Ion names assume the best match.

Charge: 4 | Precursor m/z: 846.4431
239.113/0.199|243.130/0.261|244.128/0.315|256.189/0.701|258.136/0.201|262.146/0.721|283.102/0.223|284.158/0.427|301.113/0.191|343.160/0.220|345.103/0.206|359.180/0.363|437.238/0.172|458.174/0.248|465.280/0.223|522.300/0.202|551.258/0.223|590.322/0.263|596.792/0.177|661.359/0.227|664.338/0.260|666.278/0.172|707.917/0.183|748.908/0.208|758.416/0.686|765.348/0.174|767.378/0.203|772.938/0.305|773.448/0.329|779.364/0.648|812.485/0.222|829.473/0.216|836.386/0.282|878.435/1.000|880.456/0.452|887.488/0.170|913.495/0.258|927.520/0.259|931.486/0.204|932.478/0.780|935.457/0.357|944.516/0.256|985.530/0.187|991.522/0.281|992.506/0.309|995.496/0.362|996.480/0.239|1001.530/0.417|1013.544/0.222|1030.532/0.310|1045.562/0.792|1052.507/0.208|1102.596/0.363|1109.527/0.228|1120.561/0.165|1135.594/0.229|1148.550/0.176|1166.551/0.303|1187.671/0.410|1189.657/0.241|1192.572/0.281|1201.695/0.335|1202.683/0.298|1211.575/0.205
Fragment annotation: y2 +SR (262.15) | y5 +TLN (590.32) | y6 +A (661.36) | y7 +P (758.42) | y9 +SS (932.48) | y10 +L (1045.56) | b4 (522.30) | b7 +PNF (880.46) | b10-NH3 (1148.55) | LDN internal (343.16) | DND internal (345.10)
Match: [Carbamidomethyl]-IITHPNFNGNTLDNDIM[Oxidation]LIKLSSPATLNSR (35%)

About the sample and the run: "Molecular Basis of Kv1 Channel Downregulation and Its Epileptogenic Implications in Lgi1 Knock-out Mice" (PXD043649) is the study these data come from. The sample under study is from Mus musculus. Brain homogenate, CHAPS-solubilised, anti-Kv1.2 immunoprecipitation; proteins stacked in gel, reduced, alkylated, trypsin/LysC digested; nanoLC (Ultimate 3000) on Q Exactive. Recorded for this sample: extract: anti-Kv1.2 immunoprecipitate (CHAPS-solubilised). Digestion of the proteins employed trypsin. Instrument used: Q Exactive.